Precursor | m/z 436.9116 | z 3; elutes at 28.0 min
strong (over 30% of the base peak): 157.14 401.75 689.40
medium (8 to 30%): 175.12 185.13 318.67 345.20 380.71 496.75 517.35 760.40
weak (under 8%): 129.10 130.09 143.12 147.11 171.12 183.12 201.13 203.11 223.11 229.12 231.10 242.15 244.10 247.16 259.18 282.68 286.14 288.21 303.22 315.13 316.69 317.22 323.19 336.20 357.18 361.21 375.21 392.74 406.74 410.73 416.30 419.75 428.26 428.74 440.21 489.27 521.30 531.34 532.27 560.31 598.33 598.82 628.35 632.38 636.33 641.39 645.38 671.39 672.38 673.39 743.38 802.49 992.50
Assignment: LNRHDLAGDAVK
How sure: 90%
Modifications: none; Theoretical neutral mass: 1307.6946 Da; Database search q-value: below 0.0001; Protein match: Histidine phosphatase family protein (KII88_06410, A0AB35FZK0); Position in protein: 184-195; Protein's organism: Leuconostoc gelidum; Order taken from the database: N2-H4, G8-D9
Fragment ions:
496.75  b9++
318.67  b5++
147.11  y1
129.10  y1-H2O
130.09  y1-NH3
375.21  b6++
560.31  y6
532.27  b10++
636.33  b5
489.27  y5
598.33  y11++
410.73  b7++
317.22  y3
673.39  y7
992.50  b9
521.30  b4

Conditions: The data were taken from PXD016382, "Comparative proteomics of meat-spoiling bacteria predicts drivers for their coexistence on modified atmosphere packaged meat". Conditions of this sample: material: bacterial cells; medium: meat simulation medium; time: exponential growth phase. Peptides were generated by digestion with trypsin. Tandem mass spectra were obtained on Q Exactive HF-X by means of HCD fragmentation.